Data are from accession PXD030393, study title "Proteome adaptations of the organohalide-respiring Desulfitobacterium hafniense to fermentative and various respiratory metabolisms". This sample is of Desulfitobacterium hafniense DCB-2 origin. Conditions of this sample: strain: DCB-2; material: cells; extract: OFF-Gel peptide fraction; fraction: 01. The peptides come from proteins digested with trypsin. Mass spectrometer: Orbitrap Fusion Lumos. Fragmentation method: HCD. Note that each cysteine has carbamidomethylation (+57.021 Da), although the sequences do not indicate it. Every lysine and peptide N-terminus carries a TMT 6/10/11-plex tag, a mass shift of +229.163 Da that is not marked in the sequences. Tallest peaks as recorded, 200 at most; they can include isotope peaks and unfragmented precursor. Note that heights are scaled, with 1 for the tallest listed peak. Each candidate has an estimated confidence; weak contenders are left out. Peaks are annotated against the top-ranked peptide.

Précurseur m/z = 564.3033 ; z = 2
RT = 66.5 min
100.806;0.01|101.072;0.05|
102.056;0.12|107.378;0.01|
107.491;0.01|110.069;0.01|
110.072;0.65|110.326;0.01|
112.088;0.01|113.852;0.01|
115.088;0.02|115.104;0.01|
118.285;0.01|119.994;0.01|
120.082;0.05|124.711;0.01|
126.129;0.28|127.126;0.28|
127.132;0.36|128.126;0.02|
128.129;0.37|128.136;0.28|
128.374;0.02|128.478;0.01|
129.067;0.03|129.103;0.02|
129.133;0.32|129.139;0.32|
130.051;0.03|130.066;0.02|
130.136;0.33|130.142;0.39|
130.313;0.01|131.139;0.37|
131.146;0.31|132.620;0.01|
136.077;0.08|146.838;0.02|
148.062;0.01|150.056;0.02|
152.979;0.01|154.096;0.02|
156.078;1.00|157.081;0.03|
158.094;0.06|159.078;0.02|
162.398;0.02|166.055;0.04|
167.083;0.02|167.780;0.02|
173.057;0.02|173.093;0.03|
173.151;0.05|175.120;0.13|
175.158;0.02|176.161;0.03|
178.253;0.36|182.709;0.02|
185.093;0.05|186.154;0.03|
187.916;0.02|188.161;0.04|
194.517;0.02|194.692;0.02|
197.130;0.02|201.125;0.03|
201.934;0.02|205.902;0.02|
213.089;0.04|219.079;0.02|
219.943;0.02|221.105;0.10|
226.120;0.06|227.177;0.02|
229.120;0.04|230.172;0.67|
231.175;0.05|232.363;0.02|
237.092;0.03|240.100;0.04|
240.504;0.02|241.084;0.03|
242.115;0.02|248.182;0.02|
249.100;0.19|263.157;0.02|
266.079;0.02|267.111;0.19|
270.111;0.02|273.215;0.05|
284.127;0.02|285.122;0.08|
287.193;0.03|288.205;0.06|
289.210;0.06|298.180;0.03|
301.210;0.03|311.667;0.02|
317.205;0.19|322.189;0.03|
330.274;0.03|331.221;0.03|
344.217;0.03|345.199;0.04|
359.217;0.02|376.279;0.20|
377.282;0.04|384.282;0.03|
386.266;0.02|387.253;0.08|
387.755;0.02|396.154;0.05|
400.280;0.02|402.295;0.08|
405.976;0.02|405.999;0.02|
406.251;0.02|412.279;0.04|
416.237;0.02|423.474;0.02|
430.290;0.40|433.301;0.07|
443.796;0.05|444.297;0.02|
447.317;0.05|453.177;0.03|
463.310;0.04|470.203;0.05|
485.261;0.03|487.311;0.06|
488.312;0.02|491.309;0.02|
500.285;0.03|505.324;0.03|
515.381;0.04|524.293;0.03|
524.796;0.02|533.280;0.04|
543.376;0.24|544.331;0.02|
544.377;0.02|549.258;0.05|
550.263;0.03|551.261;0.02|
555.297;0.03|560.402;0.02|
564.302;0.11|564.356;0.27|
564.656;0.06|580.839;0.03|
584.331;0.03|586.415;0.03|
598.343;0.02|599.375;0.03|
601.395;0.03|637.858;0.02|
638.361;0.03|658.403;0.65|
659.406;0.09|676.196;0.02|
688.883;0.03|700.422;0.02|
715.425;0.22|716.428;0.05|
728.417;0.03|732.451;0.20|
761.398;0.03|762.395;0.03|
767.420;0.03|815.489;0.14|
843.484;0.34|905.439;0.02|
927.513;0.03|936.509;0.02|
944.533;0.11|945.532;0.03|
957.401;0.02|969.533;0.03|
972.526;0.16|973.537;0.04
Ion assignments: y1 at 156.078, y2 at 285.122, y4 at 470.203, b1 at 317.205, b2 at 430.290, b3 at 543.376, b4 at 658.403, b5 at 715.425, b6 at 843.484, b7 at 972.526, y2-H2O at 267.111, y3-NH3 at 396.154, y4-NH3 at 453.177, b2-H2O at 412.279, a1 at 289.210, a2 at 402.295, a3 at 515.381, a6 at 815.489, a7 at 944.533, prec-H2O++ at 555.297, prec++ at 564.302, DG internal at 173.057, LD-CO internal at 201.125, LL internal at 227.177, LD internal at 229.120, immonium Q at 101.072, immonium E at 102.056, immonium H at 110.072, tag ion at 230.172, tag reporter at 126.129, tag reporter at 127.126, tag reporter at 127.132, tag reporter at 128.126, tag reporter at 128.129, tag reporter at 128.136, tag reporter at 129.133, tag reporter at 129.139, tag reporter at 130.136, tag reporter at 130.142, tag reporter at 131.139, tag reporter at 131.146, y1 iso1 at 157.081, tag ion iso1 at 231.175, b3 iso1 at 544.377, b4 iso1 at 659.406, b5 iso1 at 716.428, a7 iso1 at 945.532, b7 iso1 at 973.537
Sequence: SLLDGQEH, probability 99%
Formula: C45[13C]4H79N12[15N]O17 | Calculated monoisotopic mass: 1126.5821 Da | Precursor mass error: +8.8 ppm | Cleavages seen: 7 of 7 | Observed mass: 1126.592 Da | Order not fixed by the main ion series: none